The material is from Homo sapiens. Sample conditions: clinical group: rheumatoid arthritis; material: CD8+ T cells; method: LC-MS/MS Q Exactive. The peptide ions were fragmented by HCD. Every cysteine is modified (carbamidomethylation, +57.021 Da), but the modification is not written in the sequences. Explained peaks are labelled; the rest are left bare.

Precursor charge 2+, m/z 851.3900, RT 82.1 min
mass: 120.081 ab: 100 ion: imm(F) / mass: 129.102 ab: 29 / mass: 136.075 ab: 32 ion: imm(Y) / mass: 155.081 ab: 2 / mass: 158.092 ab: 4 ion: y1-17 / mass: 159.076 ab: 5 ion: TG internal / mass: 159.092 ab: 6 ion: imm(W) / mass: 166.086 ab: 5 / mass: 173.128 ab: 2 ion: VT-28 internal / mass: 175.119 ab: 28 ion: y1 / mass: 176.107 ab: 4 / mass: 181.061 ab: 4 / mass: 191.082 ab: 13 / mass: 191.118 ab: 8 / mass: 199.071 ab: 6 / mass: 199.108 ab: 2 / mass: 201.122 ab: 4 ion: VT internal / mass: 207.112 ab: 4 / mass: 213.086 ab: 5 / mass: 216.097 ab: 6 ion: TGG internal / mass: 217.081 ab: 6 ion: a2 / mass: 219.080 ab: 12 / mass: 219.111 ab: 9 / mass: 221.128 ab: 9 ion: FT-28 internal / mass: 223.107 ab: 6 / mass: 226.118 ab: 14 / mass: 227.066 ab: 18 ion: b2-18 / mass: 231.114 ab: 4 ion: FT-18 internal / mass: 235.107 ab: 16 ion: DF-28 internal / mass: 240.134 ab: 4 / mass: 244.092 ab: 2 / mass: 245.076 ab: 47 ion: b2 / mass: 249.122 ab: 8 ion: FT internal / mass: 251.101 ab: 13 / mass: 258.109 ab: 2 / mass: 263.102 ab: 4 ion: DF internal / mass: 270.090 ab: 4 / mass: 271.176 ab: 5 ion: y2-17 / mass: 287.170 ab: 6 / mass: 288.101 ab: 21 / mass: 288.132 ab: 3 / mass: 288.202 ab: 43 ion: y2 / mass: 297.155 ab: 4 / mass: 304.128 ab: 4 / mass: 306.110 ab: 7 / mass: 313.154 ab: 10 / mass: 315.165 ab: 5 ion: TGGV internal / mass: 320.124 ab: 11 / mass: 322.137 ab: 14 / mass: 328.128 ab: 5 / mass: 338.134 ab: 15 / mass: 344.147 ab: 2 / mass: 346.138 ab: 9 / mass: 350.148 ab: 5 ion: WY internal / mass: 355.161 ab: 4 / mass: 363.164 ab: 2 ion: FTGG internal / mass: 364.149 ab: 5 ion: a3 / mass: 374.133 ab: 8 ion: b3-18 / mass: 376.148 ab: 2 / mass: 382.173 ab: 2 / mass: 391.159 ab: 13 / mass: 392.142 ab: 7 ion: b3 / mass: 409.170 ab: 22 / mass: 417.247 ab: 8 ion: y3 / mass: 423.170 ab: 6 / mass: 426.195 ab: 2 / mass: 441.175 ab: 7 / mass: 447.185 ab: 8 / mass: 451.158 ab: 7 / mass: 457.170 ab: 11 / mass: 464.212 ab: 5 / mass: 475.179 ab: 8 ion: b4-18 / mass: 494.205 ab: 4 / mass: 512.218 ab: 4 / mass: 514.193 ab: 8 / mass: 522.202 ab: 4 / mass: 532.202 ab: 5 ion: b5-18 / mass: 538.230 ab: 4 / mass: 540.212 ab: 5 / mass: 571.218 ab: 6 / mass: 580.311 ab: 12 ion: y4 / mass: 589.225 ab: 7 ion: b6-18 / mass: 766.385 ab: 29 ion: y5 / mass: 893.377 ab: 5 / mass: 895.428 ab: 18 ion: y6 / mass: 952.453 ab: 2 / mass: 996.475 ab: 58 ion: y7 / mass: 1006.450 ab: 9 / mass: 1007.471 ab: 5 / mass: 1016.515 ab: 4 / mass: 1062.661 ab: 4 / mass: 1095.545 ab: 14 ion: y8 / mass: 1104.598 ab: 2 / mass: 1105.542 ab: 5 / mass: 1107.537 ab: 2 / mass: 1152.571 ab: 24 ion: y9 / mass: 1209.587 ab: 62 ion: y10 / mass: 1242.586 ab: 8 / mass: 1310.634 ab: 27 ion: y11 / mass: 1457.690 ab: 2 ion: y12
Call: EDFTGGVTEWYELR
Match confidence: near certain, 99%
Not ruled out: none
Mods: none
Calculated mass: 1700.7682 Da
Error: -1.6 ppm
Matched intensity: 60%
Bonds covered: 12 of 13
Protein's organism: Homo sapiens
Order taken from the database: E1-D2